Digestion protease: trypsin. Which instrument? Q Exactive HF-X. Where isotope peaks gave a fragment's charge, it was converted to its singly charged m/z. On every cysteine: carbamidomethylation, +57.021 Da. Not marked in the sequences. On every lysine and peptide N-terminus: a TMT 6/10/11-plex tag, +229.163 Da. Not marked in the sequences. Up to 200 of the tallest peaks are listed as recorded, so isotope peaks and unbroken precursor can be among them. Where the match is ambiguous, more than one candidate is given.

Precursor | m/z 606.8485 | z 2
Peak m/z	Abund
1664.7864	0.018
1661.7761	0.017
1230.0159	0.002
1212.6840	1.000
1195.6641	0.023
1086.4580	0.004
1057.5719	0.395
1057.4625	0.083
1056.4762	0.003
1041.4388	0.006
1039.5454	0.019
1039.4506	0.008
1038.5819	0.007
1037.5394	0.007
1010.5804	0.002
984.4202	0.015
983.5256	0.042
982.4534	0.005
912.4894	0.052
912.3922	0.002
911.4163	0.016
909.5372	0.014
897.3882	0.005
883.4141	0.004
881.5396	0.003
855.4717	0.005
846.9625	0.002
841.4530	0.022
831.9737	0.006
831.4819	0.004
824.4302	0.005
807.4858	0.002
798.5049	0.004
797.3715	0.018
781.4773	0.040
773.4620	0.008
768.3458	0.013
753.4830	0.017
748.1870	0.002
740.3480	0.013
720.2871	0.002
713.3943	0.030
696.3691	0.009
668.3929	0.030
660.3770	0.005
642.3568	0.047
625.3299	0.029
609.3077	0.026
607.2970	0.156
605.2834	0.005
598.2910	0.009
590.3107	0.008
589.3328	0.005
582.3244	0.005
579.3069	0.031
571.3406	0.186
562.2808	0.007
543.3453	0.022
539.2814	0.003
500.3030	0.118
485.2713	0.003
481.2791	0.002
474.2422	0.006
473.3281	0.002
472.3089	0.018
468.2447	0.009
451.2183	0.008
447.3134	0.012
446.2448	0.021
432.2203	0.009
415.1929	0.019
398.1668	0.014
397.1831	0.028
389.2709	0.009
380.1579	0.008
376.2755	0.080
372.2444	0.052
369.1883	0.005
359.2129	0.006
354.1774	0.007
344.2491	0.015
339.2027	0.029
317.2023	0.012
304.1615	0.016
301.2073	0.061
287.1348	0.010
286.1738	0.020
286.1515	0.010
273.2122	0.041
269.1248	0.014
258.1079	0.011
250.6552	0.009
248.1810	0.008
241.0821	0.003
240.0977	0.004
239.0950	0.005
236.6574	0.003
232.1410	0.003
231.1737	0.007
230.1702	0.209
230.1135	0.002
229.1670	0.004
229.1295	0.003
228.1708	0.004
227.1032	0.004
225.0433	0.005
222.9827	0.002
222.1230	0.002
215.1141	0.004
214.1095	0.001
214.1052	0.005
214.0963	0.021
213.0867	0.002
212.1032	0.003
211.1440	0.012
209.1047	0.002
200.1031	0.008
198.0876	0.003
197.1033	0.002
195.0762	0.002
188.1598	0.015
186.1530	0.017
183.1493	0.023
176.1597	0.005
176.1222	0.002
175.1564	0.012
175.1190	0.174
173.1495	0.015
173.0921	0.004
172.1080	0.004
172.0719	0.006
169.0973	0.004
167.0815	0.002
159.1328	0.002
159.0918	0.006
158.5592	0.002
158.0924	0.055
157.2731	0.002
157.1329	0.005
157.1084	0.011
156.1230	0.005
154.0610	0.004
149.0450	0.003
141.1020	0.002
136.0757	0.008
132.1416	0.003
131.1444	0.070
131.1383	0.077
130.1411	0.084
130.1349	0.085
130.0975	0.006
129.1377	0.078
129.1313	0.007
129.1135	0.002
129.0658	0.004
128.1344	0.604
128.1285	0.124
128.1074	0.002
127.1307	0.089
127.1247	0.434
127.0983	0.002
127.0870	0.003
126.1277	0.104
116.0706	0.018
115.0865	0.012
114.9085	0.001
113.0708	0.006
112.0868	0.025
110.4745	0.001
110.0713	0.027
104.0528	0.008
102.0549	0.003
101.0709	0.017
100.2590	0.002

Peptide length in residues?
Residue count: 9.

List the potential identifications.
AAQAPIQER
Estimated probability: 99%

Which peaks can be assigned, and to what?
175.12 y1; 304.16 y2; 432.22 y3; 642.36 y5; 713.39 y6; 841.45 y7; 912.49 y8; 301.21 b1; 372.24 b2; 500.30 b3; 571.34 b4; 668.39 b5; 781.48 b6; 909.54 b7; 1038.58 b8; 157.11 y1-18; 158.09 y1-17; 286.15 y2-18; 287.13 y2-17; 415.19 y3-17; 625.33 y5-17; 696.37 y6-17; 824.43 y7-17; 273.21 a1; 344.25 a2; 472.31 a3; 543.35 a4; 753.48 a6; 881.54 a7; 1010.58 a8; 1212.68 parent; 339.20 int. PIQ; 468.24 int. PIQE; 101.07 imm(Q); 102.05 imm(E); 112.09 imm(R-17); 129.11 imm(R); 230.17 cleaved tag; 126.13 reporter; 127.12 reporter; 127.13 reporter; 128.13 reporter; 128.13 reporter; 129.13 reporter; 129.14 reporter; 130.13 reporter; 130.14 reporter; 131.14 reporter; 131.14 reporter; 132.14 reporter 13C; 176.12 y1 13C; 231.17 cleaved tag 13C

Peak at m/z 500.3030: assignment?
The ion b3 gives the peak at m/z 500.3030; it corresponds to the first 3 residues (AAQ), charge 1+.

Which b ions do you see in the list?
b1, b2, b3, b4, b5, b6, b7 and b8.

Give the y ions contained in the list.
y1, y2, y3, y5, y6, y7 and y8.

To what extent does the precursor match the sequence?
We calculate m/z 606.8485, so the error is -0.1 ppm.